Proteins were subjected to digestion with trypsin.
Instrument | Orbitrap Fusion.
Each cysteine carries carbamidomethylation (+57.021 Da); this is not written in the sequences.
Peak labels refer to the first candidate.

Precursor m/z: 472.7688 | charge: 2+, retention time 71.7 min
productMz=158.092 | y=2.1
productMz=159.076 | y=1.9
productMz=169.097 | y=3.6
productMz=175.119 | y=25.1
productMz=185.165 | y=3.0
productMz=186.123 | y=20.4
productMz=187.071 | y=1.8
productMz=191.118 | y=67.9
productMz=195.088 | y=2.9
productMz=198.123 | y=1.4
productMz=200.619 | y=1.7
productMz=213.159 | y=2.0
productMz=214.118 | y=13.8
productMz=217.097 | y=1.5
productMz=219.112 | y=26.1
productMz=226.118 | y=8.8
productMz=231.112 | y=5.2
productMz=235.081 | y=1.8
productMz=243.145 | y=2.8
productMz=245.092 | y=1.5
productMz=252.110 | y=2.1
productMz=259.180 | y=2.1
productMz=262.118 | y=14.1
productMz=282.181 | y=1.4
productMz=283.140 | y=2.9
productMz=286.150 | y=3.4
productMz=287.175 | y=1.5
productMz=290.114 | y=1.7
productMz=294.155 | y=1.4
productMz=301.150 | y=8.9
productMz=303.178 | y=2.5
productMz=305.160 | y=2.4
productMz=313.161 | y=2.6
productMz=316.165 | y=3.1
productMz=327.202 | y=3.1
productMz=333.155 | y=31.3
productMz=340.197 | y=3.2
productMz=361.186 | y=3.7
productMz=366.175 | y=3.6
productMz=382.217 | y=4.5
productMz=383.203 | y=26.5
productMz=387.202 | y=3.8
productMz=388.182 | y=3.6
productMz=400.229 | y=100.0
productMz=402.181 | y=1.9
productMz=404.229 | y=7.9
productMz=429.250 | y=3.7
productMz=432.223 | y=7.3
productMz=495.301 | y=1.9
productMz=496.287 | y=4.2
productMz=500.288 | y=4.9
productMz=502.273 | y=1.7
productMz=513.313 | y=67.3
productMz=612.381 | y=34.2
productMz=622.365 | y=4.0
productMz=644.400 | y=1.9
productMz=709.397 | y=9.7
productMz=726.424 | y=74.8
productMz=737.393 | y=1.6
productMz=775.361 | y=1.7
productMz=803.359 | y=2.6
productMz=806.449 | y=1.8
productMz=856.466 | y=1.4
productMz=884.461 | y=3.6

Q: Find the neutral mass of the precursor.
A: Taking the proton mass 1.00728 off the m/z and then multiplying by 2 gives 943.523 Da.

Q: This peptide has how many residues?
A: Residues: 8.

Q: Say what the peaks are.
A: 158.092 = y1-NH3; 175.119 = y1; 185.165 = internal VI-CO; 186.123 = internal NV-CO; 191.118 = a2; 198.123 = internal PQ-CO; 213.159 = internal VI; 214.118 = internal NV; 219.112 = b2; 226.118 = internal PQ; 262.118 = internal FN; 286.150 = y2-NH3; 303.178 = y2; 305.160 = a3; 327.202 = internal NVI; 333.155 = b3; 361.186 = internal FNV; 382.217 = y3-H2O; 383.203 = y3-NH3; 400.229 = y3; 404.229 = a4; 432.223 = b4; 495.301 = y4-H2O; 496.287 = y4-NH3; 513.313 = y4; 612.381 = y5; 709.397 = y6-NH3; 726.424 = y6; 856.466 = y7-NH3

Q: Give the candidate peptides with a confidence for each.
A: AFNVIPQR - very strong, 99%